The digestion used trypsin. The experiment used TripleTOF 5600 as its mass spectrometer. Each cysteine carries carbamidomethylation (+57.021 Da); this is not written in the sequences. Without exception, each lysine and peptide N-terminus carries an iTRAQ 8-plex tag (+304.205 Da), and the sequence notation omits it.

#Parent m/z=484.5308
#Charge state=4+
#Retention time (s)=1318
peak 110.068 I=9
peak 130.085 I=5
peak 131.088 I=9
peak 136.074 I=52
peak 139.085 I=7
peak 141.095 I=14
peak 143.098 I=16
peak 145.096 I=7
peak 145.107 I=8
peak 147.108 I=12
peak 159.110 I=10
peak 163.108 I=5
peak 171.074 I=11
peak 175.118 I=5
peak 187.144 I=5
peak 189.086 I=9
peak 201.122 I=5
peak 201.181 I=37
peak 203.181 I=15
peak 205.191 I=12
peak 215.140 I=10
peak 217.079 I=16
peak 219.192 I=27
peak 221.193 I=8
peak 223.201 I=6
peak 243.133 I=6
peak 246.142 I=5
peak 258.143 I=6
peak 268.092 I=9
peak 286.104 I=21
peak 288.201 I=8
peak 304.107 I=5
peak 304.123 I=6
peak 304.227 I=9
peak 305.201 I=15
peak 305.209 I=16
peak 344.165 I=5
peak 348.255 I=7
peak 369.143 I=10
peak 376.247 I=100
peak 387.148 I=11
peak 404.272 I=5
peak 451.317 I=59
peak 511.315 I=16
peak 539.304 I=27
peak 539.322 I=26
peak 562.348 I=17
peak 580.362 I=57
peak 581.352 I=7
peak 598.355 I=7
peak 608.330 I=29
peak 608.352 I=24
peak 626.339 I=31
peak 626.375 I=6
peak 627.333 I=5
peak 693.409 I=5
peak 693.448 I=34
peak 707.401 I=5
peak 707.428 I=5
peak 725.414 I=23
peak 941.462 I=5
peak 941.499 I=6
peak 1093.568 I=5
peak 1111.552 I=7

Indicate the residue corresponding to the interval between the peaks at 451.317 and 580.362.
For a gap of 129.045, the match is glutamate (E), with residue mass 129.043.

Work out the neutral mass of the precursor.
Subtract 1.00728 from the m/z and multiply the result by 4: 1934.094 Da.

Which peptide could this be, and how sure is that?
1. AYSVTDSTILEK	99%

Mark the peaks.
{"451.317": "y1 +K", "580.362": "y2 +E", "693.448": "y3 +L", "376.247": "b1 +A", "539.322": "b2 +Y", "626.339": "b3 +S", "725.414": "b4 +V", "941.499": "b6 +TD", "562.348": "y2-H2O", "608.330": "b3-H2O", "707.401": "b4-H2O", "1111.552": "b8-H2O", "348.255": "a1", "511.315": "a2", "598.355": "a3", "187.144": "internal TI-CO", "189.086": "internal ST", "201.122": "internal VT", "215.140": "internal TI", "243.133": "internal LE", "136.074": "imm(Y)"}